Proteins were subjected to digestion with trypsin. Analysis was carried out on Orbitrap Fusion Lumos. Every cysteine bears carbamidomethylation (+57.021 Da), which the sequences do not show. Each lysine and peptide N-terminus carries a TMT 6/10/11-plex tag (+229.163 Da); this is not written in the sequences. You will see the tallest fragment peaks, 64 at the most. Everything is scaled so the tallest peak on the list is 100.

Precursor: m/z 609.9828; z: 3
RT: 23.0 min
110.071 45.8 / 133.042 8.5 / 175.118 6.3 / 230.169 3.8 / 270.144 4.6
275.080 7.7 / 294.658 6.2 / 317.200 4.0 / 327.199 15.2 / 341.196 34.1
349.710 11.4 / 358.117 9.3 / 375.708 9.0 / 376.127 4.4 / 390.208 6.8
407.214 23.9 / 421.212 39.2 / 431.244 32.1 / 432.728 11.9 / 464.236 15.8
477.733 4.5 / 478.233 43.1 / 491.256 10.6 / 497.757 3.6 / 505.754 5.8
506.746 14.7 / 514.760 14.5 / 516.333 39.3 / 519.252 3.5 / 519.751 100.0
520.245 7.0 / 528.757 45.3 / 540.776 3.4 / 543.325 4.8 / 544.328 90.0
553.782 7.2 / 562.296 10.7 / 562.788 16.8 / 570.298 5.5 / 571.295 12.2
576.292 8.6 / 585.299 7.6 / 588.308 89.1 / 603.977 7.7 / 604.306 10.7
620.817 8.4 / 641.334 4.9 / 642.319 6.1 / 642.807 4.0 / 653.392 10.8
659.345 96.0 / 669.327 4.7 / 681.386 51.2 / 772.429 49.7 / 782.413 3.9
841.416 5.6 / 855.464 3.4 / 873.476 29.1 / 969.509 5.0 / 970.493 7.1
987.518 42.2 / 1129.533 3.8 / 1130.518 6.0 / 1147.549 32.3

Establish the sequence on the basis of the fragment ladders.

The precursor is at m/z 609.9828, its charge is 3+, and its neutral mass is 1826.927 Da.

From the C-terminus, the y series, with water plus one proton (19.018) as its origin:
y1 175.118: +156.100 = R
y 390.208: +215.090 = a mass that would fit N + T, or Q + S
y 491.256: +101.048 = T
y 588.308: +97.052 = P
y 659.345: +71.037 = A
y 772.429: +113.084 = L/I
y 873.476: +101.047 = T
y 987.518: +114.042 = N
y 1147.549: +160.031 = C(+57.02)
Last y ion to whole peptide (MH+): 680.38 = a gap that this step does not resolve

Here is the b series, read from the N-terminus and starting from a proton (1.007):
b1 317.200: +316.193 = S with the terminal +229.16
b2 431.244: +114.044 = N
b3 544.328: +113.084 = L/I
b4 681.386: +137.058 = H
b5 841.416: +160.030 = C(+57.02)

Reading, N- to C-terminus: SNLHCNTLAPT(215.090 Da)R (unresolved stretches are given as masses). L is written for L/I.

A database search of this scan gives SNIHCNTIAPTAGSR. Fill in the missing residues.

AGS weighs 215.091, for the gap of 215.090.
The peptide's calculated mass is 1826.926 Da.

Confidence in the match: very high, 99%
Explained peaks: Imm-H at 110.071 | Imm-C(cam) at 133.042 | y1 at 175.118 | cleaved tag at 230.169 | internal APT at 270.144 | internal CN at 275.080 | y6++ at 294.658 | b1 at 317.200 | b4++ at 341.196 | internal CNT-H2O at 358.117 | internal CNT at 376.127 | y4 at 390.208 | b5++ at 421.212 | b2 at 431.244 | b6++ at 478.233 | y5 at 491.256 | a3 at 516.333 | b7-H2O++ at 519.751 | b7-NH3++ at 520.245 | b7++ at 528.757 | b3 at 544.328 | y6-H2O at 570.298 | b8-H2O++ at 576.292 | b8++ at 585.299 | y6 at 588.308 | parent-H2O+++ at 603.977 | parent-NH3+++ at 604.306 | b9++ at 620.817 | y7-H2O at 641.334 | y7-NH3 at 642.319 | y12++ at 642.807 | a4 at 653.392 | y7 at 659.345 | b4 at 681.386 | y8 at 772.429 | b5 at 841.416 | y9-H2O at 855.464 | y9 at 873.476 | y10-H2O at 969.509 | y10-NH3 at 970.493 | y10 at 987.518 | y11-H2O at 1129.533 | y11-NH3 at 1130.518 | y11 at 1147.549